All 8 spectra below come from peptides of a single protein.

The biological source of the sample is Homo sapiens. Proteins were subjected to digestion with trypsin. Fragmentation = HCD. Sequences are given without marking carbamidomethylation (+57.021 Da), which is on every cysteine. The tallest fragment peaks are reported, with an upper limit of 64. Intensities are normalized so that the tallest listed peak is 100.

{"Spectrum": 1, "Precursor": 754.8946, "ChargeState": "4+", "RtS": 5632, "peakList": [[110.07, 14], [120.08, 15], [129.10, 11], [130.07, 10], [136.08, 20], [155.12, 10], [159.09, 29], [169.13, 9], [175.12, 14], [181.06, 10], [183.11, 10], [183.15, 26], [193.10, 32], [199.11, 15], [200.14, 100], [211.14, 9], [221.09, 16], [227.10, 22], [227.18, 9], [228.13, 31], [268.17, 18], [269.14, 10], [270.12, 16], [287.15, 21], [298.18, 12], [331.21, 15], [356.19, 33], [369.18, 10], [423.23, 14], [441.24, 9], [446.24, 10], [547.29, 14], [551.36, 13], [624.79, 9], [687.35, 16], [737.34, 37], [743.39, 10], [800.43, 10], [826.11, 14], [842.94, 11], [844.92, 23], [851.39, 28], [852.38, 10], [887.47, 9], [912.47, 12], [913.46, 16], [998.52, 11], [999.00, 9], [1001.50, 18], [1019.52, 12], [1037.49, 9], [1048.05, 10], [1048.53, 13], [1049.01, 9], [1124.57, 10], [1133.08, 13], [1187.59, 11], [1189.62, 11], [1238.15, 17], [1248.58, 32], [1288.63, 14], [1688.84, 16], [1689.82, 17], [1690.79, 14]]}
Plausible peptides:
* NIQWPLGIVAVHPSKQPNSVNPCAFSR: 99%
What each peak is: imm. H (110.07) | imm. F (120.08) | imm. W (159.09) | y(1) (175.12) | internal-PL-CO (183.15) | a(2) (200.14) | internal-PL (211.14) | b(2) (228.13) | internal-PLG (268.17) | b(3) (356.19) | y(6)++ (369.18) | internal-PSKQ (441.24) | internal-PLGIVA (551.36) | y(11)++ (624.79) | y(6) (737.34) | y(15)++ (844.92) | y(7) (851.39) | y(16)++ (913.46) | y(9) (1037.49) | y(19)++ (1048.05) | y(21)-NH3++ (1124.57) | y(21)++ (1133.08) | y(22)++ (1189.62) | y(23)++ (1238.15) | y(11) (1248.58) | y(15) (1688.84)

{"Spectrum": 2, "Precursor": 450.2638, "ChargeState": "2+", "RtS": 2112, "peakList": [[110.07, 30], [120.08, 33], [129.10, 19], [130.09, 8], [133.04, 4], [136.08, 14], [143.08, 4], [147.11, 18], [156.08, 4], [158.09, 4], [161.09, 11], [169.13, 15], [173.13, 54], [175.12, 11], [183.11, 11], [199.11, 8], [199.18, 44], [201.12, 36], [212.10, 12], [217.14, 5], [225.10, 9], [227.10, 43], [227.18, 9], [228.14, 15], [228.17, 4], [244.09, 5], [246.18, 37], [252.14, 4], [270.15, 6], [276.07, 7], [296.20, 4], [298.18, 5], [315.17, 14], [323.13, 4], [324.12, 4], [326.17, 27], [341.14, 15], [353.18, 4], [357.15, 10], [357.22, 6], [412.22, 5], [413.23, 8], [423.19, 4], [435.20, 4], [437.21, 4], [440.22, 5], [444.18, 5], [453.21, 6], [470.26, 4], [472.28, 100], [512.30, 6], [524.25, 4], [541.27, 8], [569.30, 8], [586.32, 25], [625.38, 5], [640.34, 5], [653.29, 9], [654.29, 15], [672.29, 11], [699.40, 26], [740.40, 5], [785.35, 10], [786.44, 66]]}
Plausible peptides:
* ISLNPEVK: 99%
What each peak is: y(1)-H2O (129.10) | y(1)-NH3 (130.09) | y(1) (147.11) | a(2) (173.13) | b(2)-H2O (183.11) | internal-PE-CO (199.11) | b(2) (201.12) | internal-NP (212.10) | internal-PE (227.10) | internal-LN (228.14) | y(2)-H2O (228.17) | y(2) (246.18) | b(3)-H2O (296.20) | internal-SLN (315.17) | internal-PEV (326.17) | y(3)-H2O (357.22) | internal-SLNP (412.22) | internal-NPEV (440.22) | y(4) (472.28) | y(5) (586.32) | y(6) (699.40) | y(7) (786.44)

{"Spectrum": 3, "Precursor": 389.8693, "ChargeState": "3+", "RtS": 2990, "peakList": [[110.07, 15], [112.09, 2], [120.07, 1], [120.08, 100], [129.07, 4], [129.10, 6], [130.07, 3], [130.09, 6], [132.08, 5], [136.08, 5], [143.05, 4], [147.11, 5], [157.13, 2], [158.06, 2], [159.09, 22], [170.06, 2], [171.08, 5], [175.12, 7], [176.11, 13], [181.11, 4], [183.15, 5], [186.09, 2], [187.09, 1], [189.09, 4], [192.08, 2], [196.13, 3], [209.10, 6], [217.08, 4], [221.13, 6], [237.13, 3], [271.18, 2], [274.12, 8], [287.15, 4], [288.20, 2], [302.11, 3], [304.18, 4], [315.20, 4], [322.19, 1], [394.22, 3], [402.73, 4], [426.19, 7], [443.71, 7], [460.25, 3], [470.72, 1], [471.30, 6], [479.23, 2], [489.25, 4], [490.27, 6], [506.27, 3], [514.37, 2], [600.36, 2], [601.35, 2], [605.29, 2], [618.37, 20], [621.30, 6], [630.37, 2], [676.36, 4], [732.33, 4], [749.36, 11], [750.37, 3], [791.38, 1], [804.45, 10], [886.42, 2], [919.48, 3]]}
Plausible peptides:
* FTDWFRPAK: 99%
What each peak is: imm. R-NH3 (112.09) | imm. F (120.08) | y(1)-H2O (129.10) | y(1)-NH3 (130.09) | y(1) (147.11) | imm. W (159.09) | internal-TD-CO (189.09) | internal-TD (217.08) | a(2) (221.13) | internal-DW-CO (274.12) | internal-DW (302.11) | internal-FR (304.18) | y(3) (315.20) | y(6)-NH3++ (394.22) | y(6)++ (402.73) | y(7)++ (460.25) | y(4) (471.30) | y(5)-NH3 (601.35) | internal-DWFR (605.29) | y(5) (618.37) | y(6) (804.45) | y(7) (919.48)

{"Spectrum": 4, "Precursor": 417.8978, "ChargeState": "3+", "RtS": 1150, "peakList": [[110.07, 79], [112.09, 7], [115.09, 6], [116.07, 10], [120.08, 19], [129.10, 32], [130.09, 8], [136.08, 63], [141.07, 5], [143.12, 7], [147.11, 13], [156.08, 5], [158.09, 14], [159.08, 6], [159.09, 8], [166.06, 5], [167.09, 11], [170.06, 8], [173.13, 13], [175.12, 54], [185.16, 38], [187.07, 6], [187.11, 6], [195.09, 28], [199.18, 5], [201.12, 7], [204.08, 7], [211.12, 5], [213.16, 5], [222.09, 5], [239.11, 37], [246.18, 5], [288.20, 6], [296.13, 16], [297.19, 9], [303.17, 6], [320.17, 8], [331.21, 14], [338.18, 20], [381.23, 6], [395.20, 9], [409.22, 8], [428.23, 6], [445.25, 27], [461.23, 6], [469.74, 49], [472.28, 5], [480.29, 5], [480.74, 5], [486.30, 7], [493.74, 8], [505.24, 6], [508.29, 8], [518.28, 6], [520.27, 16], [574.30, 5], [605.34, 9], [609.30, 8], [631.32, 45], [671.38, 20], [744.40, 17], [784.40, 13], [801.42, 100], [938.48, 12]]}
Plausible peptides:
* IVTHGIGENGVR: 99%
What each peak is: imm. H (110.07) | imm. R-NH3 (112.09) | y(1)-NH3 (158.09) | internal-GE-CO (159.08) | internal-HG-CO (167.09) | internal-VT-CO (173.13) | y(1) (175.12) | a(2) (185.16) | internal-GE (187.07) | internal-HG (195.09) | internal-VT (201.12) | internal-TH-CO (211.12) | b(2) (213.16) | internal-TH (239.11) | internal-THG (296.13) | internal-VTH-H2O (320.17) | y(3) (331.21) | internal-VTH (338.18) | internal-VTHG (395.20) | internal-THGI (409.22) | y(4)-NH3 (428.23) | y(4) (445.25) | y(9)-NH3++ (461.23) | y(9)++ (469.74) | a(5) (480.29) | b(5) (508.29) | y(10)++ (520.27) | y(6) (631.32) | y(7) (744.40) | y(8)-NH3 (784.40) | y(8) (801.42) | y(9) (938.48)

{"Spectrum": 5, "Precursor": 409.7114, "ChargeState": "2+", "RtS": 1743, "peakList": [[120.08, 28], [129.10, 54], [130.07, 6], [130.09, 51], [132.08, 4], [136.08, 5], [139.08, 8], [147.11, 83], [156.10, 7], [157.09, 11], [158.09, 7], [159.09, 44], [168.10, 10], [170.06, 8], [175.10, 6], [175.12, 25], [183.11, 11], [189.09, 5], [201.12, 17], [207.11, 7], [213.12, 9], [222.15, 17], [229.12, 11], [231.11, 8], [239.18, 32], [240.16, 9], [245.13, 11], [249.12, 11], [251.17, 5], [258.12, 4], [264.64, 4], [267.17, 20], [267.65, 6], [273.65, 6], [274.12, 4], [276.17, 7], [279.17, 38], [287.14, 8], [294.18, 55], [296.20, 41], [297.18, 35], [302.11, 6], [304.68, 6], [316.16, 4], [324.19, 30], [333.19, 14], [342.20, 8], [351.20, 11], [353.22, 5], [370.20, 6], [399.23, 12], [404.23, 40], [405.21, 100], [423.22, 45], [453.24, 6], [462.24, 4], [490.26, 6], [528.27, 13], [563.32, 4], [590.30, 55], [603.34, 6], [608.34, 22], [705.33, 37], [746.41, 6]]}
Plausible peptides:
* IDWAASR: 98%
What each peak is: y(1)-NH3 (158.09) | imm. W (159.09) | y(1) (175.12) | a(2) (201.12) | b(2) (229.12) | y(2)-NH3 (245.13) | y(5)-NH3++ (287.14) | y(3)-NH3 (316.16) | y(3) (333.19) | y(4) (404.23) | y(5) (590.30) | y(6) (705.33)

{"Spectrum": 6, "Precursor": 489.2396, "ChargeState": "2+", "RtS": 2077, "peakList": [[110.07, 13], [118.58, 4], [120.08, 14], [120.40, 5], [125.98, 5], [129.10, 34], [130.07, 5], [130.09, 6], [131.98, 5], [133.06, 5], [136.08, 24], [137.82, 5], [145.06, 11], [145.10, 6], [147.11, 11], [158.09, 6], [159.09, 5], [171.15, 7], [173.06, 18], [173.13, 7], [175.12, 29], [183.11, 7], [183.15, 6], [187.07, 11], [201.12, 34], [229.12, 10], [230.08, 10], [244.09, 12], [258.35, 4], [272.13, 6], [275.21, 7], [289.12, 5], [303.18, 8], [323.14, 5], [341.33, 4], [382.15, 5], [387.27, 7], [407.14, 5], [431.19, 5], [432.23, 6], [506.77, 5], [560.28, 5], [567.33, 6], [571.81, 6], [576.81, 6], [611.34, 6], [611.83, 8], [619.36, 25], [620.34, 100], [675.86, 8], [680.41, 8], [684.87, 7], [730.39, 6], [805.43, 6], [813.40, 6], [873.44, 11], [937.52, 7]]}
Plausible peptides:
* DGGEMTVIR: 95%
What each peak is: a(2) (145.06) | y(1)-NH3 (158.09) | b(2) (173.06) | y(1) (175.12) | b(3) (230.08) | y(3) (387.27) | y(5) (619.36) | y(6)-H2O (730.39) | y(7) (805.43)

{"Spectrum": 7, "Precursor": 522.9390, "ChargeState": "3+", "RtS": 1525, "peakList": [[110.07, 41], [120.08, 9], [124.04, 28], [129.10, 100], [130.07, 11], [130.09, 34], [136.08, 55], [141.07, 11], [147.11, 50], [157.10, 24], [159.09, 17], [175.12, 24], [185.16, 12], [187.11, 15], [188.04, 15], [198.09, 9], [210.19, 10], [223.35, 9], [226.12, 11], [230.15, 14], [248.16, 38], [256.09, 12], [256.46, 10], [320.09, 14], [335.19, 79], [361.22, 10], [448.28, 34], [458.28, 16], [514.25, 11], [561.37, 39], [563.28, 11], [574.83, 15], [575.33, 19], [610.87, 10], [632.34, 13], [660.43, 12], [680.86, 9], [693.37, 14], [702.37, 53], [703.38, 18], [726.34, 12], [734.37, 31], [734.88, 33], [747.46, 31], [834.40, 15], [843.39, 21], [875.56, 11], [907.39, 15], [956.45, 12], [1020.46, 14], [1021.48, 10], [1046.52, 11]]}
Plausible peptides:
* VGM[+15.9949]DGTN[+0.9840]KSVIISTK: 95%
What each peak is: a(2) (129.10) | y(1)-NH3 (130.09) | y(1) (147.11) | b(2) (157.10) | y(3)-H2O++ (159.09) | internal-SV (187.11) | y(2)-H2O (230.15) | y(2) (248.16) | internal-GM[+15.9949]D (320.09) | y(3) (335.19) | y(4) (448.28) | y(5) (561.37) | y(11)++ (574.83) | y(11)++ M+1 (575.33) | y(12)++ (632.34) | y(6) (660.43) | y(14)-CH4SO++ (702.37) | y(14)++ (734.37) | y(14)++ M+1 (734.88) | y(7) (747.46) | y(8) (875.56) | b(9) (907.39)

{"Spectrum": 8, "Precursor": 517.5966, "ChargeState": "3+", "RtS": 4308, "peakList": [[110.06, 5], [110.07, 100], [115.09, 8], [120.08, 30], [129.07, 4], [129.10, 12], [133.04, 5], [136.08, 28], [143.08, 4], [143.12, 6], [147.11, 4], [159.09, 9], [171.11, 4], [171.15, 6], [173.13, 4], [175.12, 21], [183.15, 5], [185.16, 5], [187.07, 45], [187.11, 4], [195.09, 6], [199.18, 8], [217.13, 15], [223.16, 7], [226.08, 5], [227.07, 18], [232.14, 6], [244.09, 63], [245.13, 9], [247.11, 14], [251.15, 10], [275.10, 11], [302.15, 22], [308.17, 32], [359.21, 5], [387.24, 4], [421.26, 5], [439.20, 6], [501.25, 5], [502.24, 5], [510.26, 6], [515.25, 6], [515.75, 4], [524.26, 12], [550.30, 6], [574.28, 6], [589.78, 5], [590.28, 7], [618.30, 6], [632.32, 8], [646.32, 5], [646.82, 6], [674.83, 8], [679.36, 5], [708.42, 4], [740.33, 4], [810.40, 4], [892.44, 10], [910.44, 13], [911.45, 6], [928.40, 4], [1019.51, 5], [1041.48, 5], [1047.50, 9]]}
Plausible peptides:
* LGHIEQMTHPFGLA: 99%
What each peak is: imm. H (110.07) | imm. F (120.08) | a(2) (143.12) | b(2) (171.11) | internal-PFG (302.15) | b(3) (308.17) | b(4) (421.26) | y(9)++ (501.25) | b(9)-H2O++ (515.25) | b(9)-NH3++ (515.75) | b(9)++ (524.26) | b(5) (550.30) | b(11)++ (646.32) | b(11)++ M+1 (646.82) | b(12)++ (674.83) | b(8)-H2O (892.44) | b(8) (910.44) | a(9) (1019.51) | b(9) (1047.50)

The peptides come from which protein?
Low-density lipoprotein receptor-related protein 2 (LRP2, P98164).